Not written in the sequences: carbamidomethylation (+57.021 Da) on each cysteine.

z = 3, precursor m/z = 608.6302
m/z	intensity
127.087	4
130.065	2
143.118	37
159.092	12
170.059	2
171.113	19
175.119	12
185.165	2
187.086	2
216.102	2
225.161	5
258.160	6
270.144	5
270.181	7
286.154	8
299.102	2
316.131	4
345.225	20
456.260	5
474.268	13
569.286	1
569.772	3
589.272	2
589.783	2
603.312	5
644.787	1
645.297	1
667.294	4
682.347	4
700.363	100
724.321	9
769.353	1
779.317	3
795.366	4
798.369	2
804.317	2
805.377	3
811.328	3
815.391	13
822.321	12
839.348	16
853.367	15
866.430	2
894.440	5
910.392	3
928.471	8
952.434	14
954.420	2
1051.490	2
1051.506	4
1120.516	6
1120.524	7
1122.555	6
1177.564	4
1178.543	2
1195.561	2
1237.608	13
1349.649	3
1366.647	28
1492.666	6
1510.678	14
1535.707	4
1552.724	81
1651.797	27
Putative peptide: GLVWETSVLDPEEGIR + an aluminium ion in place of three protons (+23.958 Da) (site open) (90%)
Observed mass: 1822.869 Da
Assigned peaks:
mz,ion
700.363,y6
143.118,a2
345.225,y3
171.113,b2
839.348,y7
952.434,y8
474.268,y4
822.321,y7-NH3
175.119,y1
159.092,imm W
286.154,internal-VW
270.181,b3
1120.524,y10-H2O
258.160,internal-VW-CO
456.260,b4
603.312,y5
1051.506,y9
682.347,y6-H2O
316.131,internal-WE
569.772,y10^2+

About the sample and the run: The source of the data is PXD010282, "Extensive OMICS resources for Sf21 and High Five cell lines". The study's record names Spodoptera frugiperda and Trichoplusia ni. Sample details: strain: High Five; material: cells; extract: tryptic peptides, high pH reversed-phase prefractionated; method: MaxQuant Andromeda peak list, HCD FTMS. The proteins underwent trypsin digestion. Fragments with a clear isotope pattern were recalculated as singly charged ions.